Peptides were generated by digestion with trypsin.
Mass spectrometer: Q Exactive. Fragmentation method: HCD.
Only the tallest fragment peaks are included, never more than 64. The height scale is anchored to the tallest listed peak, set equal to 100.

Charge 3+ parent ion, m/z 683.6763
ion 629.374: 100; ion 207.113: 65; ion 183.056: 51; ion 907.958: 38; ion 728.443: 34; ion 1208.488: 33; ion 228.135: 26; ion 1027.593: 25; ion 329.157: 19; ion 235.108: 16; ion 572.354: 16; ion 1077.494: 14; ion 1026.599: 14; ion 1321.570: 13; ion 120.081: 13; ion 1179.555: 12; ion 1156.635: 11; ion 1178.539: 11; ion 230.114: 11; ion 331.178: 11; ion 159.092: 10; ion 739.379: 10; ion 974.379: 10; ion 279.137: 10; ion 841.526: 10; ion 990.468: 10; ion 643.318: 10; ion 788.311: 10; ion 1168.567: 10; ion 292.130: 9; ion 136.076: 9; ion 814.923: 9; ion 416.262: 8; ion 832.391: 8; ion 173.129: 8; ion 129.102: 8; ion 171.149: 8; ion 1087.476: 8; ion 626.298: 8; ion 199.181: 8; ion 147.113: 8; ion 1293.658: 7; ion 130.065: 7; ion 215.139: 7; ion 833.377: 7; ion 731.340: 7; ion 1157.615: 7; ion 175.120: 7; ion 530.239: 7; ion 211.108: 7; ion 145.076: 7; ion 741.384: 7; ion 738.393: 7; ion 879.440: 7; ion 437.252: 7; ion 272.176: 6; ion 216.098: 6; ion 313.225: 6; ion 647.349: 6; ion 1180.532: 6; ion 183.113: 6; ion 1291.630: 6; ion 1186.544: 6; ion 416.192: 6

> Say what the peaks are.
175.120 y1 +R, 416.262 y3 +IQ, 572.354 y5 +GV, 629.374 y6 +G, 728.443 y7 +V, 841.526 y8 +I, 1027.593 y10 +GE, 1156.635 y11 +E, 647.349 y12++ +H, 741.384 y14++ +ST, 814.923 y15++ +F, 879.440 y16++ +E, 907.958 y17++ +G, 235.108 b2 +SF, 292.130 b3 +G, 1208.488 b11, 1321.570 b12 +I, 207.113 a2, 120.081 Imm-F

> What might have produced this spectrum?
SFGEFSTHEGEIVGGVIQR
Certainty: 0.90
Competing matches: none found

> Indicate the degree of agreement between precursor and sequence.
Computed m/z 683.6727, giving +5.2 ppm error.

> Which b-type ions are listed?
b2, b3, b11 and b12.

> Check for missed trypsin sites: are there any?
Missed cleavages: none.